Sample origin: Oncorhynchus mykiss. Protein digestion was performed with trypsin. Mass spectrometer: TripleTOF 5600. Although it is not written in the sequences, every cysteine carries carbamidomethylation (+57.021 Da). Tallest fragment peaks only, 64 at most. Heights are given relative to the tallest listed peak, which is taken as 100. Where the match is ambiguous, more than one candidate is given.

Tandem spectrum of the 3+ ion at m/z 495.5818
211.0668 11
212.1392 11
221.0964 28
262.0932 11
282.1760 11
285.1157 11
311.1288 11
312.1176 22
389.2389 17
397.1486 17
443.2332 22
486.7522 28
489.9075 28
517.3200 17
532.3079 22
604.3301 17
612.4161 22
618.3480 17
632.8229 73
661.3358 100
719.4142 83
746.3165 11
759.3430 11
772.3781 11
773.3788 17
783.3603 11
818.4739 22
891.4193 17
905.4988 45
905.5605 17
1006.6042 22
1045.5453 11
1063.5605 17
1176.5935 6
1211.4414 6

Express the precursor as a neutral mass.
Neutral mass: 1483.724 Da; formula: (m/z − 1.00728) × 3.

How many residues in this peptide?
Length: 15 residues.

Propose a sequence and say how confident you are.
#1 YGGGSGTSVTTQNKK [confident, 99%]

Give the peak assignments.
221.0964 is b2, 489.9075 is parent-NH3³⁺, 618.3480 is y5, 632.8229 is y13²⁺, 661.3358 is y14²⁺, 719.4142 is y6, 818.4739 is y7, 905.4988 is y8, 1045.5453 is y10-H2O, 1063.5605 is y10

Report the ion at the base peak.
Identity of m/z 661.3358: y14²⁺ - the last 14 residues (GGGSGTSVTTQNKK), charge 2+.

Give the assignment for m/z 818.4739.
The peak at m/z 818.4739 is y7: the last 7 residues (VTTQNKK), charge 1+.